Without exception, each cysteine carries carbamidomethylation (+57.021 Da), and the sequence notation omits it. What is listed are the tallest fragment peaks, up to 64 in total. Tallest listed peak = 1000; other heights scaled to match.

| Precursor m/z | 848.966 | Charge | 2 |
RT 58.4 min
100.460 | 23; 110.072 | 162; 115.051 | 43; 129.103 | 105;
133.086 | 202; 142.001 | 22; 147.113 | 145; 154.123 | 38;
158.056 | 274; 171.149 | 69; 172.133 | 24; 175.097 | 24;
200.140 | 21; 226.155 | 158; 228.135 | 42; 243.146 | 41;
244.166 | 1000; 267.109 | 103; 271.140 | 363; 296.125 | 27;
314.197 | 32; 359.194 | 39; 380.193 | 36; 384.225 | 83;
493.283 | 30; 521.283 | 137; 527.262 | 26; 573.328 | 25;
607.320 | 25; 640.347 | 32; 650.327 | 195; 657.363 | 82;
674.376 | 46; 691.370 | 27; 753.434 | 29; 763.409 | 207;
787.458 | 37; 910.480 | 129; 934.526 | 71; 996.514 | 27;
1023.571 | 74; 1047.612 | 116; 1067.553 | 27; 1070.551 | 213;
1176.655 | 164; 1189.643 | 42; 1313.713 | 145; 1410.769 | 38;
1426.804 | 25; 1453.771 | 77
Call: [Carbamyl]-NIIHELFLTTLDPK (highly likely, 90%)
Molecular formula: C78H125N19O23
Monoisotopic mass: 1695.9196 Da
Explained intensity: 79%
Bond coverage: 12 of 13
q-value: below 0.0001
Protein: Acyl-coenzyme A thioesterase 9, mitochondrial (Acot9, Q9R0X4)
Residues: 259-272
Organism: Mus musculus
Neutral mass: 1695.917 Da
Assigned peaks: 244.17 is y2 | 271.14 is b2 | 158.06 is b1 | 763.41 is b6 | 650.33 is b5 | 1176.66 is y10 | 110.07 is Imm-H | 226.16 is y2-H2O | 1313.71 is y11 | 147.11 is y1 | 521.28 is b4 | 910.48 is b7 | 1047.61 is y9 | 129.10 is y1-H2O | 267.11 is int. HE | 384.23 is b3 | 657.36 is y11(2+) | 1453.77 is b12 | 1023.57 is b8 | 934.53 is y8 | 674.38 is y6 | 243.15 is a2 | 359.19 is y3 | 787.46 is y7 | 380.19 is int. IHE | 527.26 is int. HELF | 1426.80 is y12 | 573.33 is y5

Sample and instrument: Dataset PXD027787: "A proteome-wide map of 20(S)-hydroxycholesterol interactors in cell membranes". Sample from Mus musculus. Conditions of this sample: strain: NIH3T3; material: cell lysate; extract: biotinylated 20(S)-hydroxycholesterol probe pulldown. Digestion of the proteins employed trypsin. Fragmentation mode: HCD.